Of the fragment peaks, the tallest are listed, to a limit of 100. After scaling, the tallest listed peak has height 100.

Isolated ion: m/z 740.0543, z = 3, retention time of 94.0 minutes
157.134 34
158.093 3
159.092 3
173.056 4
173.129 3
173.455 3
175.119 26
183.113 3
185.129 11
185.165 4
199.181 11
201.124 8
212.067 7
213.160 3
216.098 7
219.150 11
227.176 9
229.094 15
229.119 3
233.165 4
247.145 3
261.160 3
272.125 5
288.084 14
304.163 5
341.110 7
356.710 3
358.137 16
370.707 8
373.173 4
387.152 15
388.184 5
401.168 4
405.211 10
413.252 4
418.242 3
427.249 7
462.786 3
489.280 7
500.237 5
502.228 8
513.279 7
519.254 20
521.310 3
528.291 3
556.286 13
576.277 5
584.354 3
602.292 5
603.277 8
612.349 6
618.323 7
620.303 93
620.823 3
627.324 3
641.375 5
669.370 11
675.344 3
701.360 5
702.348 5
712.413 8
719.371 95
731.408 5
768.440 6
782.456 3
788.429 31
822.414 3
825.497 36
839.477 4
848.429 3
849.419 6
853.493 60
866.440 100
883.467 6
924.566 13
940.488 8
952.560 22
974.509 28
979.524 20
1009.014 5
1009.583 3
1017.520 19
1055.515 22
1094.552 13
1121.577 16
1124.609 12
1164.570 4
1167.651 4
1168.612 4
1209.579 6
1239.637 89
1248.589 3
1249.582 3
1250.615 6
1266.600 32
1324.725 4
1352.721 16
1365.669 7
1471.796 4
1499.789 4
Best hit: AIGDRVQIVGDDLFVTNTER (prob. 0.99)
Modified residues: none | Elemental formula: C95H156N28O33 | Matched intensity: 75% | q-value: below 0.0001 | Taxon: Fusobacterium nucleatum | Precursor neutral mass: 2217.141 Da | Order not fixed by the main ion series: A1-I2, G3-R5
Annotation: 157.134 (a2); 158.093 (y1-17); 173.056 (internal-GD); 173.129 (internal-VT-28); 175.119 (y1); 183.113 (internal-VT-18); 185.129 (b2); 185.165 (internal-IV-28); 201.124 (internal-VT); 213.160 (internal-IV); 216.098 (internal-TN); 219.150 (internal-FV-28); 229.119 (internal-DL); 233.165 (internal-LF-28); 247.145 (internal-FV); 261.160 (internal-LF); 272.125 (internal-VGD); 288.084 (internal-GDD); 304.163 (y2); 370.707 (b7^2); 387.152 (internal-VGDD); 388.184 (y3-17); 401.168 (internal-GDDL); 405.211 (y3); 418.242 (b8-18^2); 427.249 (b8^2); 502.228 (y4-17); 513.279 (b5); 519.254 (y4); 584.354 (a6); 602.292 (y5-18); 603.277 (y5-17); 612.349 (b6); 620.303 (y5); 701.360 (y6-18); 702.348 (y6-17); 719.371 (y6); 825.497 (a8); 848.429 (y7-18); 849.419 (y7-17); 853.493 (b8); 866.440 (y7); 924.566 (a9); 952.560 (b9); 979.524 (y8); 1009.014 (y18-17^2); 1009.583 (b10); 1017.520 (y18^2); 1094.552 (y9); 1124.609 (b11); 1209.579 (y10); 1239.637 (b12); 1248.589 (y11-18); 1249.582 (y11-17); 1266.600 (y11); 1324.725 (a13); 1352.721 (b13); 1365.669 (y12); 1471.796 (a14); 1499.789 (b14)

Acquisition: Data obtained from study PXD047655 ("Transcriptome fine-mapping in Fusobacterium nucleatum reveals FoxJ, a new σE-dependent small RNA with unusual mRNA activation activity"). Species sampled: Fusobacterium nucleatum subsp. nucleatum ATCC 23726. Conditions of this sample: strain: ATCC 23726; material: cells; genome: NZ_CP028109.1. The peptides result from digestion with trypsin. Spectra from Orbitrap Fusion, fragmentation method HCD.